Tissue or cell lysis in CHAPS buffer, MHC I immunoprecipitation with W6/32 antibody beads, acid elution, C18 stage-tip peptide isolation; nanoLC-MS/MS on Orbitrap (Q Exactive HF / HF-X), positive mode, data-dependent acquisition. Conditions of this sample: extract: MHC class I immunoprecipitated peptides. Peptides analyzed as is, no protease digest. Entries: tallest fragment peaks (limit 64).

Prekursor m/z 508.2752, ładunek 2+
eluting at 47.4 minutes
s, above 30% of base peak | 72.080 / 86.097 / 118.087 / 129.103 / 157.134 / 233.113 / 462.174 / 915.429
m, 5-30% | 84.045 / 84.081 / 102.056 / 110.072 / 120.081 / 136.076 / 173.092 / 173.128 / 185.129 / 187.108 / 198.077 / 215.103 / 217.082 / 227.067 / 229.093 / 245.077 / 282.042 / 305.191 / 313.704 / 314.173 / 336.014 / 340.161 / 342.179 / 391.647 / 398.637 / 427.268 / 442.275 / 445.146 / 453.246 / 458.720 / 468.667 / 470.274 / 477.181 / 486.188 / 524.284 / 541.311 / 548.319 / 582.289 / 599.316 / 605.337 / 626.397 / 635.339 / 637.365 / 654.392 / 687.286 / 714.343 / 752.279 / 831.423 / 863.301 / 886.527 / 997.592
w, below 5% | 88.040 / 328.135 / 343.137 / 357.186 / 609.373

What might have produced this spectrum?
ALKNNIEDV
Assignment confidence: confident, 99%

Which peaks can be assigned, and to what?
72.080 [V immonium], 84.045 [E-H2O immonium], 84.081 [K-NH3 immonium], 86.097 [L/I immonium], 88.040 [D immonium], 102.056 [E immonium], 118.087 [y(1)], 157.134 [a(2)], 185.129 [b(2)], 215.103 [y(2)-H2O], 233.113 [y(2)], 342.179 [int. NNI], 427.268 [b(4)], 470.274 [int. LKNN], 524.284 [b(5)-NH3], 541.311 [b(5)], 626.397 [a(6)], 637.365 [b(6)-NH3], 654.392 [b(6)], 831.423 [y(7)]

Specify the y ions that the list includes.
y1, y2 and y7.